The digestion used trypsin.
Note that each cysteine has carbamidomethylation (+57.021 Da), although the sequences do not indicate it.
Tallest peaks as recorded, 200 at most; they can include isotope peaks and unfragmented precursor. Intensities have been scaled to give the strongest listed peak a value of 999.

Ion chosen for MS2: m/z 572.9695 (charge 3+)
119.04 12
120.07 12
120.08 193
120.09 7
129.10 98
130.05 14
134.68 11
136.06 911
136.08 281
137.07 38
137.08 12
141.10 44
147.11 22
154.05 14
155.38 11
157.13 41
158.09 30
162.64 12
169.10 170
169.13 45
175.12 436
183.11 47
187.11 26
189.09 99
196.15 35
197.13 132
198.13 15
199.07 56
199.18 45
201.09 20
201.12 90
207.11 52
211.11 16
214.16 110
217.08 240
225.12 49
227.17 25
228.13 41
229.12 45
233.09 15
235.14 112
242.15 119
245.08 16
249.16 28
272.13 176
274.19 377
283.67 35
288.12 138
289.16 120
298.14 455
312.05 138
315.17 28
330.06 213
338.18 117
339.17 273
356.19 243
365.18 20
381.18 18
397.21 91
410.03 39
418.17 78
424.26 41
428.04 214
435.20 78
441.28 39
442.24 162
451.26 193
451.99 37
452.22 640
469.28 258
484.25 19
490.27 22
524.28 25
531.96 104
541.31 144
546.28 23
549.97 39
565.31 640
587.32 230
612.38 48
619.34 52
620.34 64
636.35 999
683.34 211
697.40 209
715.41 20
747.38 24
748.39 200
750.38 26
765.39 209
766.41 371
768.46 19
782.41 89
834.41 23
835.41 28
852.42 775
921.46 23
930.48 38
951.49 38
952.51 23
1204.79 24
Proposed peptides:
* QINLPAEVSEAIYNR: 99%
Chemical formula: C75H121N21O25; Calculated mass: 1715.8842 Da; Bonds covered: 11 of 14; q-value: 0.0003; Order taken from the database: Q1-I2, P5-E7
What each peak is: imm(Y) at 136.08 | imm(Y) 13C at 137.08 | internal-PA-CO at 141.10 | y_1-NH3 at 158.09 | internal-PA at 169.10 | y_1 at 175.12 | internal-VS at 187.11 | internal-SE-CO at 189.09 | internal-SE-H2O at 199.07 | internal-AE at 201.09 | internal-EV-CO at 201.12 | internal-EV-H2O at 211.11 | a_2 at 214.16 | internal-SE at 217.08 | b_2-NH3 at 225.12 | internal-IN at 228.13 | internal-EV at 229.12 | b_2 at 242.15 | y_2-NH3 at 272.13 | internal-SEA at 288.12 | y_2 at 289.16 | internal-PAE at 298.14 | b_3-H2O at 338.18 | b_3-NH3 at 339.17 | b_3 at 356.19 | internal-PAEV at 397.21 | y_3-NH3 at 435.20 | a_4 at 441.28 | b_4-H2O at 451.26 | y_3 at 452.22 | b_4 at 469.28 | y_4 at 565.31 | b_6-NH3 at 620.34 | y_5 at 636.35 | y_6-H2O at 747.38 | y_6 at 765.39 | b_7 at 766.41 | y_7-H2O at 834.41 | y_7 at 852.42 | y_8 at 951.49 | b_9 at 952.51